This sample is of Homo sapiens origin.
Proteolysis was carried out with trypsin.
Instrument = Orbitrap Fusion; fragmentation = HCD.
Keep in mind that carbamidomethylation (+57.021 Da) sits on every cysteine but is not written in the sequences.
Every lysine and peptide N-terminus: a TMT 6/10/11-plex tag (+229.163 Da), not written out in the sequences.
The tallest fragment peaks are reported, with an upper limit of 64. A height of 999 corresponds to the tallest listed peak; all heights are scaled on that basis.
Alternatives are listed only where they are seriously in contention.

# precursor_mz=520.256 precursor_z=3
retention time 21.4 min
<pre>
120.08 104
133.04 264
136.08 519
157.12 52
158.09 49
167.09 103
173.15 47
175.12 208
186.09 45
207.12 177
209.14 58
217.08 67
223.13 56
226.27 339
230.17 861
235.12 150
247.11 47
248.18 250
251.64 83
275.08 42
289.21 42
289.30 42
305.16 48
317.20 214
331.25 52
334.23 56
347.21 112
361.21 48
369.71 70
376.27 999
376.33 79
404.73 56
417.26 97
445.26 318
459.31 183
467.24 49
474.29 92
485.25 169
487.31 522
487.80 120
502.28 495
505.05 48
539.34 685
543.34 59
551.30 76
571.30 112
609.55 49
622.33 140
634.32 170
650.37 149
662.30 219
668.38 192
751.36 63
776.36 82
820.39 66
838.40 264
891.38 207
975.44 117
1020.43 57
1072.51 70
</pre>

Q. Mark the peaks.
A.
133.04 → imm. C(cam)
136.08 → imm. Y
158.09 → internal QG-CO
186.09 → internal QG
230.17 → cleaved tag
289.21 → a_1
317.20 → b_1
376.27 → y_1
417.26 → a_2
445.26 → b_2
474.29 → a_3
485.25 → b_3-NH3
502.28 → b_3
539.34 → y_2
650.37 → y_3-H2O
668.38 → y_3
776.36 → b_5
891.38 → b_6
1020.43 → b_7

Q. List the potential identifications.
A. SQGCNDEYK, 99%

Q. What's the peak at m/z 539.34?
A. mz=539.34; ion=y_2; description=the last 2 residues (YK), charge 1+

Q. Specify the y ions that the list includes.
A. y1, y2 and y3.

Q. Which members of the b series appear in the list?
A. b1, b2, b3, b5, b6 and b7.

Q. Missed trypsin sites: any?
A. It has none.